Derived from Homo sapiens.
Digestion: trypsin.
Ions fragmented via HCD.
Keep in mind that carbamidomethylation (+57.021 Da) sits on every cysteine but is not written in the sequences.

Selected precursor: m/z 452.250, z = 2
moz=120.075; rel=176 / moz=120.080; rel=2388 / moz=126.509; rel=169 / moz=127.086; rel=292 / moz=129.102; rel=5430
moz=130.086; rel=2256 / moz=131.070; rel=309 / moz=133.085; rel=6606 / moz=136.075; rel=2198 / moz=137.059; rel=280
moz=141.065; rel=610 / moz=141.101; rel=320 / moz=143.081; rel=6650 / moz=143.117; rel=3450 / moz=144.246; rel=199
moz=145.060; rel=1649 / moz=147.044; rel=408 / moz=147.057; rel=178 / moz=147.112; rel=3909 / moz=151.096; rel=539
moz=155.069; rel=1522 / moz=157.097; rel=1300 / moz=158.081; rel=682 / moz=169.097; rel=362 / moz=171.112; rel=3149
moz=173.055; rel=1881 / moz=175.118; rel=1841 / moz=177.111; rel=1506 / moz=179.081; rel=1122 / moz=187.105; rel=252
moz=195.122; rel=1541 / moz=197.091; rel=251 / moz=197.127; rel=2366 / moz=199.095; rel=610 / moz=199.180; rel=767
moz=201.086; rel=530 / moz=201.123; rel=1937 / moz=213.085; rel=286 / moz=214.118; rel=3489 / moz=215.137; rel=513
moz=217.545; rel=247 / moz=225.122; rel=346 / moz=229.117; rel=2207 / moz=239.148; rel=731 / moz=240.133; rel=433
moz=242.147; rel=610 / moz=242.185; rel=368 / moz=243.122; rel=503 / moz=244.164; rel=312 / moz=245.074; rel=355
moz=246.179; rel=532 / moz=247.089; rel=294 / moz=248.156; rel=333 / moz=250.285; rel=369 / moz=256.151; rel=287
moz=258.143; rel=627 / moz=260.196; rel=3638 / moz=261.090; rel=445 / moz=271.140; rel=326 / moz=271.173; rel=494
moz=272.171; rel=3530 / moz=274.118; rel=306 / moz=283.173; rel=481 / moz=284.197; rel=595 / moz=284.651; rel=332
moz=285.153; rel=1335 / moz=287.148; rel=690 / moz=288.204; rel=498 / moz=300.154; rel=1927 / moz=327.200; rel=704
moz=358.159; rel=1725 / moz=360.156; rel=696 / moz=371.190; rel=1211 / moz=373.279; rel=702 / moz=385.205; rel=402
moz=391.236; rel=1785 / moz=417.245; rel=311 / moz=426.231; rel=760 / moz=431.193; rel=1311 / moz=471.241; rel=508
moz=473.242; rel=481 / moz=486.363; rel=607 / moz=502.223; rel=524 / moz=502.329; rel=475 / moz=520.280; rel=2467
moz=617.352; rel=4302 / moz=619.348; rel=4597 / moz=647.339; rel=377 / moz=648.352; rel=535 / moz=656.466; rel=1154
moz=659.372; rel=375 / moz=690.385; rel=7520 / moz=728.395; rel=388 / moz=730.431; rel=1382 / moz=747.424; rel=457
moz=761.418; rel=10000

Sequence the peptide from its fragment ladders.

Taking the precursor at m/z 452.250 with its charge of 2+, we get a neutral mass of 902.485 Da.

y ions read from the C-terminal end; the starting point is water plus a proton (19.018):
y1 147.112: +128.094 = K
y2 260.196: +113.084 = L/I
y3 391.236: +131.040 = M
y4 520.280: +129.044 = E
y5 619.348: +99.068 = V
y6 690.385: +71.037 = A
y7 761.418: +71.033 = A
Taking the last y ion from MH+ leaves 142.07 = tentatively A + A

Start at 1.007 (a proton) and follow the b series from the N-terminus:
b ion 143.081: +142.074 = tentatively A + A
b ion 214.118: +71.037 = A
b ion 285.153: +71.035 = A

Result: (142.074 Da)AAVEMLK, incomplete where a mass is shown. L = Leu or Ile.

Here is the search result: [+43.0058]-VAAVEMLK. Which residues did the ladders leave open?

142.074: [+43.0058]-V, 142.074 by calculation
The whole peptide comes to 902.490 Da, against 902.485 measured.

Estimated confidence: secure, 99%
Annotated peaks: 761.418 is y7; 690.385 is y6; 143.081 is b1; 129.102 is y1-H2O; 619.348 is y5; 147.112 is y1; 260.196 is y2; 214.118 is b2; 520.280 is y4; 130.086 is y1-NH3; 300.154 is internal AVE; 391.236 is y3; 285.153 is b3; 431.193 is internal AVEM; 371.190 is internal AAVE; 360.156 is internal VEM; 242.147 is internal AAV; 473.242 is internal VEML; 242.185 is y2-H2O